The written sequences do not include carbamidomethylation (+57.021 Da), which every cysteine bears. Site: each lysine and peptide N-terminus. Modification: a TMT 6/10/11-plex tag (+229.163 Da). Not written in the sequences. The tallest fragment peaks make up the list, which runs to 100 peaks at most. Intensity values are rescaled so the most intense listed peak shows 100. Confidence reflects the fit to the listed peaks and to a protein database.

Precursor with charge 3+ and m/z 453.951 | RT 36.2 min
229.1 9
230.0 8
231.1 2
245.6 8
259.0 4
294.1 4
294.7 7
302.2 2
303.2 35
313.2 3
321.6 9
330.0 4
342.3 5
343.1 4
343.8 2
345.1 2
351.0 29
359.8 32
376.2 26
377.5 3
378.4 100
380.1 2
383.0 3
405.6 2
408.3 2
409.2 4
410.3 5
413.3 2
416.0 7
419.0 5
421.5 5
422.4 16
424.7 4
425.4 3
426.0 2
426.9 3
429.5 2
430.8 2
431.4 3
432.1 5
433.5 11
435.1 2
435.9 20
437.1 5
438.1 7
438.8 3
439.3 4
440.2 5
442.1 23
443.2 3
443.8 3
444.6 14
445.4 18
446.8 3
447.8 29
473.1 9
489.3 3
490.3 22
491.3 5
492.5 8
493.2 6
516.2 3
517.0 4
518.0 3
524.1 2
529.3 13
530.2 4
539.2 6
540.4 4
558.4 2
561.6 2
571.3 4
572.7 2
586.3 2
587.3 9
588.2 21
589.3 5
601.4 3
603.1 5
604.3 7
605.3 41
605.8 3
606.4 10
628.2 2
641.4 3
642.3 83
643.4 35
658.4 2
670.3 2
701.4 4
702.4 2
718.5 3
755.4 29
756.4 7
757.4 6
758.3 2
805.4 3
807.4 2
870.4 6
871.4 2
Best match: ADLLLDNK (confident, 99%)
Calculated mass: 1358.8175 Da | Cleavages seen: 5 of 7 | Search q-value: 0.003 | Species: Escherichia coli | Neutral mass: 1358.831 Da | Cleavage: one end was not made by the enzyme
Annotated peaks:
* 378.4 = b5++
* 642.3 = b4
* 605.3 = y3
* 303.2 = y3++
* 643.4 = b4 13C
* 359.8 = y4++
* 755.4 = b5
* 376.2 = y1
* 490.3 = y2
* 588.2 = y3-NH3
* 435.9 = b6++
* 529.3 = b3
* 587.3 = y3-H2O
* 321.6 = b4++
* 473.1 = y6++ or y2-NH3
* 756.4 = b5 13C
* 870.4 = b6
* 491.3 = y2 13C
* 589.3 = y3-NH3 13C
* 871.4 = b6 13C

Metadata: The material is from Escherichia coli. Sample details: strain: DH5-alpha; material: cell lysate digest; medium: LB broth. Protein cleavage by trypsin. Peptides were fragmented with CID and the spectra were recorded on Orbitrap Fusion. Expect fragment mass errors of up to 0.5 m/z.